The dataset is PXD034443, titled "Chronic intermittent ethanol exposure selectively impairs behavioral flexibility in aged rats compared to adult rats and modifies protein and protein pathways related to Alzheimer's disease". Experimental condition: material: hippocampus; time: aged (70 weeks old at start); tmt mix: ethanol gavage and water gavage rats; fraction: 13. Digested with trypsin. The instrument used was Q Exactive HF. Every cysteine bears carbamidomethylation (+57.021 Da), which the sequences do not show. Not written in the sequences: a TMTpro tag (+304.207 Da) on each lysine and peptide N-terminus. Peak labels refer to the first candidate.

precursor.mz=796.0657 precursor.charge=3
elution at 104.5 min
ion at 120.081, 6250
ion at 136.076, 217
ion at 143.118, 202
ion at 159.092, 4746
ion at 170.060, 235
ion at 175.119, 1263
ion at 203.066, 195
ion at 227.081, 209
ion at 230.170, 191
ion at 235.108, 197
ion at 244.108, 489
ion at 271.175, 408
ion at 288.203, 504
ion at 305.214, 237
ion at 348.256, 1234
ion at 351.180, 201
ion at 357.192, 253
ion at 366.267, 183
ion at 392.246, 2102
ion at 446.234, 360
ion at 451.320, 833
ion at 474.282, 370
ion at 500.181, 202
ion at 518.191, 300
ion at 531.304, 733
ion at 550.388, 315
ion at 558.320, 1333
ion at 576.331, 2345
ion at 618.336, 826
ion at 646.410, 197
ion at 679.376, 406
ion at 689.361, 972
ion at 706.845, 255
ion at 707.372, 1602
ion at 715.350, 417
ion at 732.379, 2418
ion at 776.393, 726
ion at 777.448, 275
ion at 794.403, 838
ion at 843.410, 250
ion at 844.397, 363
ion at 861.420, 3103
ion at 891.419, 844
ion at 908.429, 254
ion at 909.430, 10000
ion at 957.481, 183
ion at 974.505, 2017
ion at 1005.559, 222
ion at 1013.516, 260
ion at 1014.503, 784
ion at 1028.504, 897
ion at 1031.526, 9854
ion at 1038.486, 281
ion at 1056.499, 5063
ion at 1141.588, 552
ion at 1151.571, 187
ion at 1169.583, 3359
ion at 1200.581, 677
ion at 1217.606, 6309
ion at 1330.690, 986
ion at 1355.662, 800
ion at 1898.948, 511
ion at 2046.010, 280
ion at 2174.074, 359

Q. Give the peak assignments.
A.
b6 909.430
y9 1031.526
y10 1217.606
imm. F 120.081
b7 1056.499
imm. W 159.092
b8 1169.583
y7 861.420
y6 732.379
b3 576.331
b1 392.246
y8 974.505
b4 707.372
b3-18 558.320
y1 175.119
y11 1330.690
b4-18 689.361
a7 1028.504
b6-18 891.419
b5 794.403
y5 618.336
b9 1355.662
y9-17 1014.503
y4 531.304
b5-18 776.393
y10-17 1200.581
a8 1141.588
y2 288.203
int WG 244.108
y6-17 715.350
y2-17 271.175
a4 679.376
y3 474.282
y7-17 844.397
int PSMSD 518.191
b7-18 1038.486
y9-18 1013.516
int LWG 357.192
y7-18 843.410
whole tag 305.214
int SD 203.066
b8-18 1151.571
y8-17 957.481

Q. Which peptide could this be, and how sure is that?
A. {"SPSMSDFLWGLENSGWLR": "99%"}

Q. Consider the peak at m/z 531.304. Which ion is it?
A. m/z 531.304 represents y4, namely the last 4 residues (GWLR), charge 1+.

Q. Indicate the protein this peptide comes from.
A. Myotubularin related protein 7 (Mtmr7, A0A8I6GGY0), residues 318 to 335.

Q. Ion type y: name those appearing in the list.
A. y1, y2, y3, y4, y5, y6, y7, y8, y9, y10 and y11.

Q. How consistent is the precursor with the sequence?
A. The computed m/z is 796.0655; the error is therefore +0.2 ppm.